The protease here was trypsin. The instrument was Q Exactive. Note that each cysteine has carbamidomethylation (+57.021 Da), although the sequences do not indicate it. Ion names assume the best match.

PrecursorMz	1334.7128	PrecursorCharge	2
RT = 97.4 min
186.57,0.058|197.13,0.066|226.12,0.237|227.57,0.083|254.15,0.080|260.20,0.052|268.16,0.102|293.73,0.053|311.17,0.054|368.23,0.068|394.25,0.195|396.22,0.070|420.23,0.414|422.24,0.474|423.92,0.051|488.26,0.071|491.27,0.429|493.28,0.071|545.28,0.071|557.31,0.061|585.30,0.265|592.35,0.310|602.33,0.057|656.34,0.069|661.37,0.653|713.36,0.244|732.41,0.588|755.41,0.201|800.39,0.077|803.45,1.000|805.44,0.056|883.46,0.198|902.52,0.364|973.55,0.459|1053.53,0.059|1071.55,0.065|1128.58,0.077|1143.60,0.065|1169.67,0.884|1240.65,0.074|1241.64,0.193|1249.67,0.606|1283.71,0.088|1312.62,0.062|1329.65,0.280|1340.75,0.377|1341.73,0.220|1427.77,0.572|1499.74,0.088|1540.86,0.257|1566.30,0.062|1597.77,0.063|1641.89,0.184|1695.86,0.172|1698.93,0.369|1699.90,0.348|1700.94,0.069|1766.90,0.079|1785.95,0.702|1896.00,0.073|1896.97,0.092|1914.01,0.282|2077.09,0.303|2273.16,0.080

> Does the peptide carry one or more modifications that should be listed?
Modifications to report: none.

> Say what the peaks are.
197.13: internal PV; 226.12: internal PAG; 254.15: internal GPV; 260.20: y2; 268.16: b3; 311.17: internal NPV; 368.23: a5; 396.22: b5; 420.23: y3; 422.24: internal PAGPV; 491.27: y4; 493.28: b6; 585.30: internal PAGPVY; 592.35: b7; 661.37: y6; 732.41: y7; 755.41: b8; 803.45: y8; 883.46: b9; 902.52: y9; 973.55: y10; 1128.58: b12; 1169.67: y12; 1240.65: y26-H2O++; 1241.64: b13; 1249.67: y26++; 1283.71: y13; 1340.75: y14; 1427.77: y15; 1499.74: b16; 1540.86: y16; 1641.89: y17; 1695.86: b18; 1698.93: y18; 1766.90: b19; 1785.95: y19; 1896.00: y20-H2O; 1896.97: y20-NH3; 1914.01: y20; 2077.09: y21; 2273.16: y23

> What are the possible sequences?
- VAPAGPVYQSGTLSGNPVAVAAGLACLK [very high, 99%]

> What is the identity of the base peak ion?
The signal at m/z 803.45 is annotated y8: the last 8 residues (AAGLACLK), charge 1+.

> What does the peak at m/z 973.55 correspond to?
m/z 973.55 represents y10, namely the last 10 residues (AVAAGLACLK), charge 1+.

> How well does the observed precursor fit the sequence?
Referenced to the computed m/z of 1334.7100, the error is +2.1 ppm.

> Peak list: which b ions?
b3, b5, b6, b7, b8, b9, b12, b13, b16, b18 and b19.